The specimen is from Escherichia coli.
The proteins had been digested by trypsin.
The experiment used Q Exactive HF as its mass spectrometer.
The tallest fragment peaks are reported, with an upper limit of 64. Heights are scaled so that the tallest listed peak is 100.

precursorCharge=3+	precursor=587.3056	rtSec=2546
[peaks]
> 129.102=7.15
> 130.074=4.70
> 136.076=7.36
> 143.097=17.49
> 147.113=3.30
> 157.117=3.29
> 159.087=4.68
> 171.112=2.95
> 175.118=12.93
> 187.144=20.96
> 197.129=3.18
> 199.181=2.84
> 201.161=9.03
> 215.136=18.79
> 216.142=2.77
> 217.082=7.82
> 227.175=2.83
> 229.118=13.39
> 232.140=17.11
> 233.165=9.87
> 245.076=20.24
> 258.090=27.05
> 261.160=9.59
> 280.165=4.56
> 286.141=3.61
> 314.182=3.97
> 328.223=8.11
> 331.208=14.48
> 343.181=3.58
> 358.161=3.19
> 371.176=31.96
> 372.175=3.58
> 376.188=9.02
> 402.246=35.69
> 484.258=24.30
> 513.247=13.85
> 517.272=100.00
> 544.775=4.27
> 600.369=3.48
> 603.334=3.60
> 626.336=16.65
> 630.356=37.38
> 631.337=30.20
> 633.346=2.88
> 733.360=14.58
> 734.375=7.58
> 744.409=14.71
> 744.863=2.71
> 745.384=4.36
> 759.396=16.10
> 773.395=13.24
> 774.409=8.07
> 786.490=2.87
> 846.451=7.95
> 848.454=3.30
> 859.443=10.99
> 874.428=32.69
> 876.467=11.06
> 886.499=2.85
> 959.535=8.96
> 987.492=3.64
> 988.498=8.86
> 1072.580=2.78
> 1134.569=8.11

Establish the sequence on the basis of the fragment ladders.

The precursor appears at m/z 587.3056 with charge 3+; its neutral mass is 1758.895 Da.

Starting from water plus a proton (19.018), the y series reads from the C-terminus:
y1 175.118: +156.100 = R
y2 232.140: +57.022 = G
y3 331.208: +99.068 = V
y4 402.246: +71.038 = A
y5 517.272: +115.026 = D
y6 630.356: +113.084 = L/I
y7 759.396: +129.040 = E
y8 874.428: +115.032 = D
y9 987.492: +113.064 = L/I
y10 1134.569: +147.077 = F
Step from the final y ion to the whole peptide (MH+): 625.33 = a gap, left open

Reading the b ions from the N-terminus, with a proton (1.007) as the start:
b? 513.247: +512.240 = a gap, left open
b? 626.336: +113.089 = L/I
b? 773.395: +147.059 = F

That gives (512.240 Da)LFLDELDAVGR; these steps do not settle the rest. Mass does not tell L from I, so L stands for either.

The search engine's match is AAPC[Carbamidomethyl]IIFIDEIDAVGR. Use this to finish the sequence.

AAPC[Carbamidomethyl]I weighs 512.242, for the gap of 512.240.
The peptide's calculated mass is 1758.897 Da.

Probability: 99%
Peak annotations:
mz,ion
517.272,y5+
630.356,y6+
402.246,y4+
874.428,y8+
371.176,internal PC[Carbamidomethyl]I
258.090,internal PC[Carbamidomethyl]
484.258,internal PC[Carbamidomethyl]II
245.076,internal DE
232.140,y2+
626.336,b6+
759.396,y7+
744.409,internal PC[Carbamidomethyl]IIFI
331.208,y3+
513.247,b5+
229.118,internal ID
773.395,b7+
175.118,y1+
233.165,internal IF-CO
261.160,internal IF
376.188,internal FID
1134.569,y10+
217.082,internal DE-CO
314.182,y3-NH3+
987.492,y9+
286.141,internal DAV
358.161,internal IDE
171.112,internal AV
199.181,internal II-CO
227.175,internal II
Another precursor seems to contribute: TLLLTFFYR (2+, m/z 587.34): b3+ 328.223, y5+ 733.360, y6+ 846.451, y7+ 959.535